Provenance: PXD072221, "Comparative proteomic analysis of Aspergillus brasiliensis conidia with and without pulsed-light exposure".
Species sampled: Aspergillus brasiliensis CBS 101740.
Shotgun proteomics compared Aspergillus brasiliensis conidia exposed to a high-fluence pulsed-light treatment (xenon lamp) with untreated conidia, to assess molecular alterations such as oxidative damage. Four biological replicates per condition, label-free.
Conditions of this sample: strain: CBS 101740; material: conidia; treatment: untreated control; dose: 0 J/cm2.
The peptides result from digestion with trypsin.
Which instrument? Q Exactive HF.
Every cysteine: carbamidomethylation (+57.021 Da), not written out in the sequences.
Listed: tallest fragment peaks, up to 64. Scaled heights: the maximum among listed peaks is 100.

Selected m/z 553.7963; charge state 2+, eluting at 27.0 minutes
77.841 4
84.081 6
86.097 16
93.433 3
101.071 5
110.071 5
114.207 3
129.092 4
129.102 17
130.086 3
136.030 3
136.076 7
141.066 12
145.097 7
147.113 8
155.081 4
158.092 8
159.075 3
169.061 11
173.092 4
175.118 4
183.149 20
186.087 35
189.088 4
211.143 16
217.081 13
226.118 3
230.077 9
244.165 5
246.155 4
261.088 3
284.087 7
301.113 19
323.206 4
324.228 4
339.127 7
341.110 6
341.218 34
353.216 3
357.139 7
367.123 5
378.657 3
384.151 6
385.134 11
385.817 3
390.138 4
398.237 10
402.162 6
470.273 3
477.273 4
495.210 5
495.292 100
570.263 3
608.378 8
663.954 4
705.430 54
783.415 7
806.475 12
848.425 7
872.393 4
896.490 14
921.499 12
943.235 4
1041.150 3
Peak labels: {"y1": 147.113, "y2": 244.165, "y3": 341.218, "y4": 398.237, "y5": 495.292, "y6": 608.378, "y7": 705.430, "y7++": 353.216, "y8": 806.475, "y9": 921.499, "b2": 186.087, "b3": 301.113, "b4": 402.162, "y1-H2O": 129.102, "y1-NH3": 130.086, "y3-H2O": 323.206, "b2-NH3": 169.061, "b3-NH3": 284.087, "b4-H2O": 384.151, "b4-NH3": 385.134, "a2": 158.092, "internal PG": 155.081, "internal PL-CO": 183.149, "internal DT-CO": 189.088, "internal PL": 211.143, "internal DT": 217.081, "internal ND": 230.077, "K-NH3 immonium": 84.081, "L/I immonium": 86.097}
Proposed peptide: ANDTPLPGPPK (99%)
Precursor mass error: +1.1 ppm
Matched intensity: 73%
Cleavages seen: 9 of 10
Observed mass: 1105.578 Da
Order not shown by the fragments: A1-N2